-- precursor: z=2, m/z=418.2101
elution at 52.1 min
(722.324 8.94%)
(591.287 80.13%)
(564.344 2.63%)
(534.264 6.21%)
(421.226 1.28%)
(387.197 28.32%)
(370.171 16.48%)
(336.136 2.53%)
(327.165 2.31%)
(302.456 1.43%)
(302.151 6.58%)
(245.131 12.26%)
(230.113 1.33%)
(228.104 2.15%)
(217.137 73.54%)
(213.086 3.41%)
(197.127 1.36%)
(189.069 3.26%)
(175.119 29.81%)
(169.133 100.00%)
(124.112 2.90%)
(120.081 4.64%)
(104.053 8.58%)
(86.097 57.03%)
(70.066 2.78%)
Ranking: {"LMGFPDR": "confident, 99%"}
Modified residues: none
Theoretical neutral mass: 834.4058 Da
Error: -0.2 ppm
Matched intensity: 75%
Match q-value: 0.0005
Source protein: Uncharacterized protein (100118565, A0A7M6UW47)
Species: Nasonia vitripennis
Peak identities:
ion	m/z
y5+	591.287
a2+	217.137
L/I immonium	86.097
y1+	175.119
y3+	387.197
y3-NH3+	370.171
b2+	245.131
y6+	722.324
M immonium	104.053
b3+	302.151
y4+	534.264
F immonium	120.081
int PD	213.086
int MG	189.069
P immonium	70.066
int MGF	336.136

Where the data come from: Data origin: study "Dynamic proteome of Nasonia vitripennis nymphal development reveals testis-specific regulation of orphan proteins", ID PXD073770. Taxon: Nasonia vitripennis. The sample was digested using trypsin. Note that the instrument was Q Exactive HF.